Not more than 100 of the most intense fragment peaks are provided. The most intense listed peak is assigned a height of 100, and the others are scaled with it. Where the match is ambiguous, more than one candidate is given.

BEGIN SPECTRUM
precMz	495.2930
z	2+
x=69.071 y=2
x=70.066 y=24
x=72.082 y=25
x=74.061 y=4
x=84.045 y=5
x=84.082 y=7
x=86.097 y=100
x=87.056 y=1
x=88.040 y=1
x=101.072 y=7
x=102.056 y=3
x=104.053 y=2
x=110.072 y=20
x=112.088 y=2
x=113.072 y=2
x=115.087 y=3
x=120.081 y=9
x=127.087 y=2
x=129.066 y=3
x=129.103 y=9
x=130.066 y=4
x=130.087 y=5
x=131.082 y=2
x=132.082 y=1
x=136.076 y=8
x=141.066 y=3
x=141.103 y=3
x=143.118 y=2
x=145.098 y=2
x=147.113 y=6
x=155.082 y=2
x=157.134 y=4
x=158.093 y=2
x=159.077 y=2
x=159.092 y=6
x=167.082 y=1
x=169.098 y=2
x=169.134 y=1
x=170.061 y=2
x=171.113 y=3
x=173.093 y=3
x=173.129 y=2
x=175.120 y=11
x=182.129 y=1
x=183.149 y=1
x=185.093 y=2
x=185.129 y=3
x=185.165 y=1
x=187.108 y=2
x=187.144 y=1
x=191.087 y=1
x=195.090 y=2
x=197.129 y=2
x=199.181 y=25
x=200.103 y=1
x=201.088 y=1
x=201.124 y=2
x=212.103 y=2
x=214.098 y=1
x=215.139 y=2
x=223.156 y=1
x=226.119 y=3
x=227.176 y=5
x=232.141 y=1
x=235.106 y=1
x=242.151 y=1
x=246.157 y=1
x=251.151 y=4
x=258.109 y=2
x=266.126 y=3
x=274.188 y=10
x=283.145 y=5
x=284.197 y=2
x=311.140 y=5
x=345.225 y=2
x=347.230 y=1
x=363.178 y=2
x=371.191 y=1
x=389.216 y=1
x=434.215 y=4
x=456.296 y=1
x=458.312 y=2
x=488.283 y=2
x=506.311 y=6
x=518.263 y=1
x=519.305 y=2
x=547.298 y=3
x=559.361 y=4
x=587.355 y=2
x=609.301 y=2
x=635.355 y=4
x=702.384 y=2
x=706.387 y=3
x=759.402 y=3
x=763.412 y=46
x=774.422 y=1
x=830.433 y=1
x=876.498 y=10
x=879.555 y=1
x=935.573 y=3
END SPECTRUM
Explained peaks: 175.120 = y1 | 246.157 = y2 | 506.311 = y4 | 635.355 = y5 | 706.387 = y6 | 763.412 = y7 | 876.498 = y8 | 227.176 = b2 | 284.197 = b3 | 158.093 = y1-NH3 | 199.181 = a2 | 101.072 = int GA-CO | 129.066 = int GA | 143.118 = int LG-CO | 157.134 = int LA-CO | 171.113 = int LG | 173.093 = int AE-CO | 185.129 = int LA | 201.088 = int AE | 242.151 = int LGA | 258.109 = int GAE | 84.045 = imm E-H2O | 86.097 = imm L/I | 102.056 = imm E | 112.088 = imm R-NH3 | 120.081 = imm F
Peptide candidates: {"ILGAEFLAR": 0.99}
Modified residues: none | Chemical formula: C46H76N12O12 | Calculated mass: 988.5706 Da | Mass error: +0.9 ppm | Share of listed intensity explained: 51% | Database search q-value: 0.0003 | Organism: Streptomyces rimosus | Observed mass: 988.571 Da

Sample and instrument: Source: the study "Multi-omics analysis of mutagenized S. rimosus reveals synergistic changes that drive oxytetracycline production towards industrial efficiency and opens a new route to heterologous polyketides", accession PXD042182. Material from Streptomyces rimosus subsp. rimosus was analysed. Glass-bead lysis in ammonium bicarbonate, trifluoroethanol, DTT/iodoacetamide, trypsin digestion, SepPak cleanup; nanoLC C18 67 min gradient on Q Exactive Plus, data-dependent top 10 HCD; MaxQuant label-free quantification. Experimental condition: material: cells. Digestion protease: trypsin. The peak lists were processed by MaxQuant, which moves fragments of known charge to their 1+ m/z.